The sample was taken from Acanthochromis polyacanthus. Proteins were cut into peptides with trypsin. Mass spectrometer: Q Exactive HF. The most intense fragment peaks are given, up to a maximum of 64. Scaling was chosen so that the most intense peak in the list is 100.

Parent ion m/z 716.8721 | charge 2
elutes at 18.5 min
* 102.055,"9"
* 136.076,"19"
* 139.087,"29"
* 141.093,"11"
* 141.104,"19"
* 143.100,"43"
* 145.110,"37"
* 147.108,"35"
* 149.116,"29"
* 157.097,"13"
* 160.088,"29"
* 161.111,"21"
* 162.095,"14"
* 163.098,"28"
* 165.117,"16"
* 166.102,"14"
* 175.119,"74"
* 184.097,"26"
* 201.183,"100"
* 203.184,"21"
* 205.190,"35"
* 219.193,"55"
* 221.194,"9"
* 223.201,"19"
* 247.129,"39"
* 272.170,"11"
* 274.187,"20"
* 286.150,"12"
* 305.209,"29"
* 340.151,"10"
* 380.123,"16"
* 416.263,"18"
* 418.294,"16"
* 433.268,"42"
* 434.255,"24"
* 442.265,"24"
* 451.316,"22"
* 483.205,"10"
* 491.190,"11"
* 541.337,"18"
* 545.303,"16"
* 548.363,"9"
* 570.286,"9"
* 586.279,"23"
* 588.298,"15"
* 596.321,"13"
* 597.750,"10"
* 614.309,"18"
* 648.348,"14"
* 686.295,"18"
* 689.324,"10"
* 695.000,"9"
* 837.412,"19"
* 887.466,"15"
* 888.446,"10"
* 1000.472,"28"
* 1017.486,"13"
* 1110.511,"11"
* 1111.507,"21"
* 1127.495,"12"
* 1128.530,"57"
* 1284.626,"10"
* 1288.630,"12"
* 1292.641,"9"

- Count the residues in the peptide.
  A total of 8 residues.

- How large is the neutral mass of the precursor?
  1431.730 Da, calculated as (m/z − 1.00728) × 2.

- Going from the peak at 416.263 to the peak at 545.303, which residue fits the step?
  Subtraction gives 129.040, which matches the residue mass of glutamate (E) (129.043).

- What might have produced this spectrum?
  (itraq8)-QYYEELQR (99%)

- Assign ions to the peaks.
  y(1)+	175.12
y(3)+	416.26
y(4)+	545.30
y(6)+	837.41
y(7)+	1000.47
b(1)+	433.27
b(4)+	888.45
b(5)+	1017.49
y(2)-NH3+	286.15
Imm-E	102.06
Imm-Y	136.08

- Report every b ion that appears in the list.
  b1, b4 and b5.

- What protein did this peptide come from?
  Nuclear receptor coactivator 5 (A0A3Q1EL32), residues 242 to 249.

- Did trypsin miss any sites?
  The peptide contains none.

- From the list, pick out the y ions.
  y1, y3, y4, y6 and y7.